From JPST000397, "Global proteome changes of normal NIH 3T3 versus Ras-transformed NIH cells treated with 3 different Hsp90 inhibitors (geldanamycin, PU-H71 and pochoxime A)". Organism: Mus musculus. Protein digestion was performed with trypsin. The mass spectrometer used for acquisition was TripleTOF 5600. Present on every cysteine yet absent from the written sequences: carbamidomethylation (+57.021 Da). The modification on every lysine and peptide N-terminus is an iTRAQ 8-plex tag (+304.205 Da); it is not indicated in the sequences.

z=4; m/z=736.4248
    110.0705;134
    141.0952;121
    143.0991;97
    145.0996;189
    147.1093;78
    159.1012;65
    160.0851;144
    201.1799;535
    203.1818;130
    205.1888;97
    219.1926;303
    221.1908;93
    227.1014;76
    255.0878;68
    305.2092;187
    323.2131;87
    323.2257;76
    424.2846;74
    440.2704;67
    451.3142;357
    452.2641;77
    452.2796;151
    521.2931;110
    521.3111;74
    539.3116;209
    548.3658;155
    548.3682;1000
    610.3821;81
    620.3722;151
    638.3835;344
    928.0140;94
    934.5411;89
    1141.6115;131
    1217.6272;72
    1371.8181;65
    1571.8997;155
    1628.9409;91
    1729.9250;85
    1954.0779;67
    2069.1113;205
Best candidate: FSVPGFKAEGPEVDVNLPK, 99%
PTMs: only the fixed ones; Molecular formula: C115[13C]21H216N31[15N]3O37; Precursor mass error: +0.7 ppm; Intensity explained: 54%; Bonds covered: 12 of 18; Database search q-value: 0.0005; Protein's organism: Mus musculus; Stretches of unproven order: P4-K7, A8-E9, P11-E12, V15-N16
What each peak is: 227.1014 [PE internal] | 305.2092 [whole tag] | 424.2846 [a1+] | 451.3142 [y1+] | 452.2796 [b1+] | 539.3116 [b2+] | 548.3682 [y2+] | 610.3821 [a3+] | 620.3722 [b3-H2O+] | 638.3835 [b3+] | 928.0140 [b12++] | 1141.6115 [b16++] | 1371.8181 [b7+] | 1571.8997 [b9+] | 1628.9409 [b10+] | 1954.0779 [b13+] | 2069.1113 [b14+]